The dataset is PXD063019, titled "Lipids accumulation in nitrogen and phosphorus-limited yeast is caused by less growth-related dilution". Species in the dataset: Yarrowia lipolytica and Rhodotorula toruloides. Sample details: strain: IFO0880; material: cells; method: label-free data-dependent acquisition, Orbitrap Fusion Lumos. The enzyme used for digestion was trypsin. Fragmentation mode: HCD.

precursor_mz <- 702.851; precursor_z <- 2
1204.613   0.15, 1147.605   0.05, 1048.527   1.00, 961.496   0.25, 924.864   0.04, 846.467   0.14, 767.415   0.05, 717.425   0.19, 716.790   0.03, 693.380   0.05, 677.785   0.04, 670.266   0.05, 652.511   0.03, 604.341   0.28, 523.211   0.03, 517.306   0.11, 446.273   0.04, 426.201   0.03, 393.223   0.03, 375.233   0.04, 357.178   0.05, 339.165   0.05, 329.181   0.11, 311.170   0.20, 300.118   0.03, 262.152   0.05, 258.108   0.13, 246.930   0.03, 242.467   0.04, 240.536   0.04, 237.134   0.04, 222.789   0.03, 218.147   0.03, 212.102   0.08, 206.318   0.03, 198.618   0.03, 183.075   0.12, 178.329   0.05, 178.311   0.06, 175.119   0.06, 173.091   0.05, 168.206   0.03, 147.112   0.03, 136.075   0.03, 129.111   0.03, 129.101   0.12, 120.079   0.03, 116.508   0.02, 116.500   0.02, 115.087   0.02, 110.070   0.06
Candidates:
* EAGVSDELSAALSR | secure
PTMs: none
Chemical formula: C57H97N17O24
Calculated monoisotopic mass: 1403.6892 Da
Intensity explained: 68%
From protein: acylaminoacyl-peptidase (FGENESH: predicted gene_14.224, A0A0K3CPB2)
Protein positions: 551-564
Taxon: Rhodotorula toruloides
Interpreted peaks: {"a2": 173.09, "y1": 175.12, "b2-H2O": 183.08, "b3": 258.11, "y2": 262.15, "a4": 329.18, "b4-H2O": 339.17, "b4": 357.18, "y3": 375.23, "b5-H2O": 426.20, "y4": 446.27, "y5": 517.31, "y6": 604.34, "b7-H2O": 670.27, "y7": 717.43, "y8": 846.47, "y9": 961.50, "y10": 1048.53, "y11": 1147.61, "y12": 1204.61}